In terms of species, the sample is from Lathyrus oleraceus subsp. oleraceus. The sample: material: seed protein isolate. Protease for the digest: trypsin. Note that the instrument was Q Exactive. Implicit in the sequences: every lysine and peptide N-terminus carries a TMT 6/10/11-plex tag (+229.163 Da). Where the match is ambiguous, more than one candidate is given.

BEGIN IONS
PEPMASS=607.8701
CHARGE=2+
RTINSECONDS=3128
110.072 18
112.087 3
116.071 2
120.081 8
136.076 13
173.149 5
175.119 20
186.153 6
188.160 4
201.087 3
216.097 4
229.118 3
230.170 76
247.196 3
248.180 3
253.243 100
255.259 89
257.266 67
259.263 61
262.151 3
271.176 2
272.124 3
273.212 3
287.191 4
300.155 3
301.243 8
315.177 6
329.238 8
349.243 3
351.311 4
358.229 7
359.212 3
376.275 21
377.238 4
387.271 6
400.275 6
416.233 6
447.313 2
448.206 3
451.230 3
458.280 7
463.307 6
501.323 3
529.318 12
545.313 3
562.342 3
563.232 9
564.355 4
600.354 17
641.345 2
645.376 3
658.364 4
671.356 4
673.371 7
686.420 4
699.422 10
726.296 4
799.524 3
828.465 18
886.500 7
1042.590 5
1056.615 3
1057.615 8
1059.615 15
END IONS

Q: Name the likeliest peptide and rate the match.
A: VAEAVEVLR (99%)

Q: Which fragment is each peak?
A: cleaved tag = 230.170 | y1 = 175.119 | b6 = 828.465 | b4 = 600.354 | b3 = 529.318 | b5 = 699.422 | b1 = 329.238 | a1 = 301.243 | y8 = 886.500 | b2 = 400.275 | y3 = 387.271 | y6 = 686.420 | a3 = 501.323 | imm. R-NH3 = 112.087 | y2-NH3 = 271.176

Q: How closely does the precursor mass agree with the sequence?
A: The error is +1.9 ppm relative to the theoretical m/z of 607.8689.